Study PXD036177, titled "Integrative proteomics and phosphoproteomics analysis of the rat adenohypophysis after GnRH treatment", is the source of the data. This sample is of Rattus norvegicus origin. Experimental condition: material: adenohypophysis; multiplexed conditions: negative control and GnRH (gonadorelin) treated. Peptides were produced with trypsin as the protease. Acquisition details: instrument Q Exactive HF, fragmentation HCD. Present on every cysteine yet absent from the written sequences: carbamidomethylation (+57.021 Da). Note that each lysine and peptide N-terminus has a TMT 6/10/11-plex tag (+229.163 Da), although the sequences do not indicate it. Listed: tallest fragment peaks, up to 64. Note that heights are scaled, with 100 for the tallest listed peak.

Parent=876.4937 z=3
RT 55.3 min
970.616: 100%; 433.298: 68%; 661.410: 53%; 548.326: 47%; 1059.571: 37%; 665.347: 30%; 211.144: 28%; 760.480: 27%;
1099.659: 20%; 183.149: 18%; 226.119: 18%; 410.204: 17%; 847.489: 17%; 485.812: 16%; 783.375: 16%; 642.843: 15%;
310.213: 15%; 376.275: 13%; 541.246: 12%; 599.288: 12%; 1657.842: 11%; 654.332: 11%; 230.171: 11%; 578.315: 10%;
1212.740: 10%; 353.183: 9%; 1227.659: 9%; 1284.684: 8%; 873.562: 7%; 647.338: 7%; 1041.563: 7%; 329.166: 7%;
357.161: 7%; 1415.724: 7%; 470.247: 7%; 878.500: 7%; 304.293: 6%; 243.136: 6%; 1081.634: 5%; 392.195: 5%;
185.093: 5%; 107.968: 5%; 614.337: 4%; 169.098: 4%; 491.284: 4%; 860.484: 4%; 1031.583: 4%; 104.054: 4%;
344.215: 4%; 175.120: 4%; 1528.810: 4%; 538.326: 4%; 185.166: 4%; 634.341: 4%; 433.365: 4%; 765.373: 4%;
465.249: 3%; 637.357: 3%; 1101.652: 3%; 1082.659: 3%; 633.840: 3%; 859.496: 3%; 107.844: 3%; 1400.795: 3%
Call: NFSSPLPSPAGMLEPLVLDGK, probability 0.99
PTMs: only the fixed ones
Chemical formula: C114[13C]8H197N25[15N]2O34S
Mass error: +5.6 ppm
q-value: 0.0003
From protein: Mitogen-activated protein kinase kinase kinase kinase (Map4k2, A6HZG5)
Protein positions: 640-660
Residues the ladder does not order: P5-S8, P9-A10
Peak labels: y7+ 970.62; y2+ 433.30; y4+ 661.41; y3+ 548.33; b8+ 1059.57; b4+ 665.35; internal PL 211.14; y5+ 760.48; y8+ 1099.66; internal PL-CO 183.15; internal PAG 226.12; internal PSPAG 410.20; y7++ 485.81; internal PLV 310.21; y1+ 376.28; internal PSPAGM 541.25; internal PAGMLE 599.29; b14+ 1657.84; cleaved tag 230.17; b3+ 578.32; y9+ 1212.74; internal PSPA 353.18; b10+ 1227.66; b11+ 1284.68; y6+ 873.56; b4-H2O+ 647.34; b8-H2O+ 1041.56; internal PAGM 357.16; b12+ 1415.72; internal PAGML 470.25; internal LE 243.14; internal SP 185.09; internal PA 169.10; b2+ 491.28; immonium M 104.05; b1+ 344.22; b13+ 1528.81; internal PLVLD 538.33; a4+ 637.36; y11+ 1400.80